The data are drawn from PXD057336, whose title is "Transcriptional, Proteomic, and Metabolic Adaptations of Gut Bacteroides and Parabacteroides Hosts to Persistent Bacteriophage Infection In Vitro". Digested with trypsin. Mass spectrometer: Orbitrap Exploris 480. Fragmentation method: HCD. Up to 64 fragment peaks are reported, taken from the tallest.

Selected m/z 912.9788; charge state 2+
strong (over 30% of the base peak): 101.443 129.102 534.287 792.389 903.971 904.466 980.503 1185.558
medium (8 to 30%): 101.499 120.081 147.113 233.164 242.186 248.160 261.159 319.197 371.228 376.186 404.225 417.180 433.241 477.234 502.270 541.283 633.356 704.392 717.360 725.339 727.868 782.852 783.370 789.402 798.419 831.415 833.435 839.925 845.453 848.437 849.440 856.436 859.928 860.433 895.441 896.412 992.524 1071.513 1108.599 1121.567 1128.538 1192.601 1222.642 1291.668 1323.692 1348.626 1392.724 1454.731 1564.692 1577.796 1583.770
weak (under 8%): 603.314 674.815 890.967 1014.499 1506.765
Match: LKEMTNKFEAVTNATK
Match confidence: near certain
Next best: n/a
Theoretical neutral mass: 1823.9451 Da
Error: -1.1 ppm
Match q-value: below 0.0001
Assignments: 147.113 (y(1)) | 248.160 (y(2)) | 319.197 (y(3)) | 433.241 (y(4)) | 534.287 (y(5)) | 633.356 (y(6)) | 704.392 (y(7)) | 833.435 (y(8)) | 980.503 (y(9)) | 1108.599 (y(10)) | 1222.642 (y(11)) | 1323.692 (y(12)) | 1454.731 (y(13)) | 727.868 (y(13)++) | 1583.770 (y(14)) | 792.389 (y(14)++) | 856.436 (y(15)++) | 242.186 (b(2)) | 371.228 (b(3)) | 502.270 (b(4)) | 603.314 (b(5)) | 717.360 (b(6)) | 845.453 (b(7)) | 992.524 (b(8)) | 1121.567 (b(9)) | 1192.601 (b(10)) | 1291.668 (b(11)) | 1392.724 (b(12)) | 1506.765 (b(13)) | 1577.796 (b(14)) | 789.402 (b(14)++) | 839.925 (b(15)++) | 129.102 (y(1)-H2O) | 831.415 (b(15)-NH3++) | 903.971 (prec-H2O++) | 904.466 (prec-NH3++) | 120.081 (imm F)
Likely also present: FIDTYGGGSESAVHTQR (2+, m/z 912.93): 261.159 (b(2)) | 376.186 (b(3)) | 404.225 (y(3)) | 477.234 (b(4)) | 541.283 (y(4)) | 798.419 (y(7)) | 1014.499 (y(9)) | 1071.513 (y(10)) | 1128.538 (y(11)) | 1185.558 (y(12)) | 1348.626 (y(13)) | 1564.692 (y(15))